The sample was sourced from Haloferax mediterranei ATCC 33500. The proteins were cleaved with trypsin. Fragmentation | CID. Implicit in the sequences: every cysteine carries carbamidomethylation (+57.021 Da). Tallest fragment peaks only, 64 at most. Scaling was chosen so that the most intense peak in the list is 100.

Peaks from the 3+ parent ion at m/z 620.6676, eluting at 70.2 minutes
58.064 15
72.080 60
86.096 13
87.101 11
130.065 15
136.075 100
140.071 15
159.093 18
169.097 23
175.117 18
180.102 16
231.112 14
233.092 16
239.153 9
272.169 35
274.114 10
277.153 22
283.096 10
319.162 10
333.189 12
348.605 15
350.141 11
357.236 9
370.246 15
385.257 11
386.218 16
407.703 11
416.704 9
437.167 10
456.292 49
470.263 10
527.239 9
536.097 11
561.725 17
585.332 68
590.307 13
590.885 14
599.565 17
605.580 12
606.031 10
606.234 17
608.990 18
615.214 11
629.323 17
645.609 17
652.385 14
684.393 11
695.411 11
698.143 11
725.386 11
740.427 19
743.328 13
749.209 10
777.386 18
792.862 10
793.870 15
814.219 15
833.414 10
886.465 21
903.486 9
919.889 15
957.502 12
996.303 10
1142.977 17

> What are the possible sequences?
KQLAVEAYADSVEALPR (very high)

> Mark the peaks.
m/z 175.117: y1
m/z 272.169: y2
m/z 385.257: y3
m/z 456.292: y4
m/z 585.332: y5
m/z 684.393: y6
m/z 386.218: y7 2+
m/z 886.465: y8
m/z 957.502: y9
m/z 370.246: b3
m/z 740.427: b7
m/z 903.486: b8
m/z 239.153: b2-H2O
m/z 629.323: b12-H2O 2+
m/z 437.167: internal YADS
m/z 72.080: imm. V
m/z 86.096: imm. L/I
m/z 136.075: imm. Y